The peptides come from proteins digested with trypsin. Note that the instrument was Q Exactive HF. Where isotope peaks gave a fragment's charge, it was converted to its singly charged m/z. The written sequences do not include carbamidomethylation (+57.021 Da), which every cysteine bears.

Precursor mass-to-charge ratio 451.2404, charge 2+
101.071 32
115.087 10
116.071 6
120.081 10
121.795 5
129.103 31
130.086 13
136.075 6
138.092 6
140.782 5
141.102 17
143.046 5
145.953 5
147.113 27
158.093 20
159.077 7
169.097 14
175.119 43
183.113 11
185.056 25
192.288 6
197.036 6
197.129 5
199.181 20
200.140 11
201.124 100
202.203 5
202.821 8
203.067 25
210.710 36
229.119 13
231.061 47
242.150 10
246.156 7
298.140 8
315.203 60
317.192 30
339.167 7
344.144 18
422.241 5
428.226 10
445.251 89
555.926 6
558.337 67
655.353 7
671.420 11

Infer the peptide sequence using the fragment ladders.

The precursor at m/z 451.2404, charge 2+, has a neutral mass of 900.466 Da.

y ladder from the C-terminus, baseline water + proton = 19.018:
y1 175.119: +156.101 = R
y2 246.156: +71.037 = A
y3 317.192: +71.036 = A
y4 445.251: +128.059 = Q
y5 558.337: +113.086 = L/I
y6 671.420: +113.083 = L/I
Intact peptide (MH+) less the final y ion: 230.05 = a mass that would fit D + D

b fragments, read from the N-terminus, starting with one proton (1.007):
b2 231.061: +230.054 = a mass that would fit D + D
b3 344.144: +113.083 = L/I

From these steps alone: <gap 230.054>LLQAAR. Read L as L or I.

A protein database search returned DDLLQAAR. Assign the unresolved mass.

The gap of 230.054 is DD, calculated 230.054.
Whole peptide: calculated 900.466 Da, measured 900.466.

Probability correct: 99%
Identified fragments: 201.124 (internal-DL-CO), 445.251 (y4), 558.337 (y5), 231.061 (b2), 175.119 (y1), 101.071 (Imm-Q), 317.192 (y3), 203.067 (a2), 158.093 (y1-NH3), 344.144 (b3), 229.119 (internal-DL), 671.420 (y6), 428.226 (y4-NH3), 242.150 (internal-LQ), 246.156 (y2)